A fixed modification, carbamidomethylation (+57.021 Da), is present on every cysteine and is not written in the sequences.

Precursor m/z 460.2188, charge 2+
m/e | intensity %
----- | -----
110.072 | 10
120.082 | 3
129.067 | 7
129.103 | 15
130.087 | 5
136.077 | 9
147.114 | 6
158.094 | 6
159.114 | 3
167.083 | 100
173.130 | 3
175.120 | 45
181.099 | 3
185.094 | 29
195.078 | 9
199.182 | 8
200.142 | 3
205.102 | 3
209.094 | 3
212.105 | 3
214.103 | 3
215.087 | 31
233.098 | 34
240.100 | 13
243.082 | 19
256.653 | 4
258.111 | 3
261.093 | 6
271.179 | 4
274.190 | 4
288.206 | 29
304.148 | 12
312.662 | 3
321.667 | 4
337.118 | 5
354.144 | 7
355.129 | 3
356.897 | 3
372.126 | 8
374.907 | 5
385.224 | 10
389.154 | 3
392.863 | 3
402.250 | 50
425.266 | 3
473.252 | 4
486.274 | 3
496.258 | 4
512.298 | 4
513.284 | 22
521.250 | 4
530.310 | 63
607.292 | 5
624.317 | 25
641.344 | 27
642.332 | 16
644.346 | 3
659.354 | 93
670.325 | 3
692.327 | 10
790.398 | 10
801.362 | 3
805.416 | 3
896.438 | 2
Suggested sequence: EMEQQVR [toss-up, 45%]; or MEEQQVR [long shot, 30%]
These differ by one swap of neighbours.
Identified fragments for the first candidate:
y1-NH3 158.094
y1 175.120
a2 233.098
int. EQ-H2O 240.100
b2-H2O 243.082
int. EQ 258.111
b2 261.093
y2 274.190
y5-NH3++ 321.667
b3-H2O 372.126
y3-NH3 385.224
int. MEQ 389.154
y3 402.250
y4-H2O 512.298
y4-NH3 513.284
y4 530.310
y5-H2O 641.344
y5-NH3 642.332
y5 659.354
y6 790.398

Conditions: The sample was prepared from Homo sapiens. Recorded for this sample: strain: HEK293T; material: cells. Digestion protease: trypsin. Acquisition was done on Orbitrap Fusion Lumos.